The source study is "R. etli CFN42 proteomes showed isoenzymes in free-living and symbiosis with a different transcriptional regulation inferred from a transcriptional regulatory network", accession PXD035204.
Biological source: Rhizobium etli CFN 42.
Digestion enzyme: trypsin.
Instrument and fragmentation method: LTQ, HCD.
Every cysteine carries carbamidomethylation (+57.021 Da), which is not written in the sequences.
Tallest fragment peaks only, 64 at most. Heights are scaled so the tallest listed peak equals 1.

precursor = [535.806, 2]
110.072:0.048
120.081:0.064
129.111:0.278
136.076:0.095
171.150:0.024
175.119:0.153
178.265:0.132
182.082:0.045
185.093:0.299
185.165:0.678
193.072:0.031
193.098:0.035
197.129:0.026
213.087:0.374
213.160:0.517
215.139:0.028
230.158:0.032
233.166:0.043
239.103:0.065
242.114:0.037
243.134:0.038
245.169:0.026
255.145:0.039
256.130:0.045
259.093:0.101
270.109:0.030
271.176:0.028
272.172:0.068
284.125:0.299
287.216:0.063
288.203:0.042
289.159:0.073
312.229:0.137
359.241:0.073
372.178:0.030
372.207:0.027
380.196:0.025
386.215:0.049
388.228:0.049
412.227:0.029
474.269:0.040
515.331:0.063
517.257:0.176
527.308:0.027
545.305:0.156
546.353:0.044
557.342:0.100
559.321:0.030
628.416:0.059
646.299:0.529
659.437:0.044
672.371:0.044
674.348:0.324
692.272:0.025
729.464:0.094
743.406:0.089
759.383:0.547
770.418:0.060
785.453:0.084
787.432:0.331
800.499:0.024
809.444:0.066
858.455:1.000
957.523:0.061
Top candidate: LVVIEMNPR
ID confidence: 0.99
Other contenders: none
Modified residues: none; Calculated mass: 1069.5954 Da; Backbone bonds with an ion: 8 of 8; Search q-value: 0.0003; Source protein: Carbamoyl phosphate synthase large chain (carB, Q2K603); Species: Rhizobium etli; Neutral mass: 1069.597 Da
Assigned peaks:
- y7, 858.455
- a2, 185.165
- y6, 759.383
- y5, 646.299
- b2, 213.160
- y4, 517.257
- y1, 175.119
- b3, 312.229
- y2, 272.172
- y8, 957.523
- y3, 386.215
- y2-NH3, 255.145
- int(IE), 243.134
- int(IE-CO), 215.139
- y6(2+), 380.196